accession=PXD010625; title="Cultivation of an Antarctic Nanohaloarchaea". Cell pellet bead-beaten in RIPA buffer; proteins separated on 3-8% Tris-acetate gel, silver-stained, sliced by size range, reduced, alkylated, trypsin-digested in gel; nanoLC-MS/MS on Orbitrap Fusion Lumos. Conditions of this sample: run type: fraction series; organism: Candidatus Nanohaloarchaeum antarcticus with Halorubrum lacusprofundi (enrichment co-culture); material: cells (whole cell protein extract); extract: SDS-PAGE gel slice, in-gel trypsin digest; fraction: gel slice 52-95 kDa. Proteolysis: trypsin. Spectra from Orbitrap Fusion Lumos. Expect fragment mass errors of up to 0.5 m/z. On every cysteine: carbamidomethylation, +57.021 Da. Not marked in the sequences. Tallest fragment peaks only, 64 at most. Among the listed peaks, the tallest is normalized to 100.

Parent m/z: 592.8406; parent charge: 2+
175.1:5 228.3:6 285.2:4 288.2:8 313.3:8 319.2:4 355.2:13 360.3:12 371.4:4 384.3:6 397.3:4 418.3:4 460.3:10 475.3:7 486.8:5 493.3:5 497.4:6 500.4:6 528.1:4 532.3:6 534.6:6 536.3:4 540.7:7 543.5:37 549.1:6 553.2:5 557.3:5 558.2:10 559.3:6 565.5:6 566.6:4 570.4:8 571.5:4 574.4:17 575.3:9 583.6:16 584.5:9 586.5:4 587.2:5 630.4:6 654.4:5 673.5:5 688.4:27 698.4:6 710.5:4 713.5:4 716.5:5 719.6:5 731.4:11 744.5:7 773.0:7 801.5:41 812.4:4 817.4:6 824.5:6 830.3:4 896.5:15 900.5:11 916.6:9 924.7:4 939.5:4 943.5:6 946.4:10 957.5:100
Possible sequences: {"VKGVINVDGAGR": "99%"}
Modifications: none | Monoisotopic mass: 1183.6673 Da | Error: -0.6 ppm | Share of listed intensity explained: 47% | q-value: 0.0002 | Stretches of unproven order: G9-G11
Assigned peaks: 957.5 [y10], 801.5 [y8], 543.5 [y11++], 688.4 [y7], 574.4 [y6], 360.3 [y4], 900.5 [y9], 475.3 [y5], 228.3 [b2], 497.4 [b5], 384.3 [b4], 175.1 [y1], 710.5 [b7], 939.5 [y10-H2O]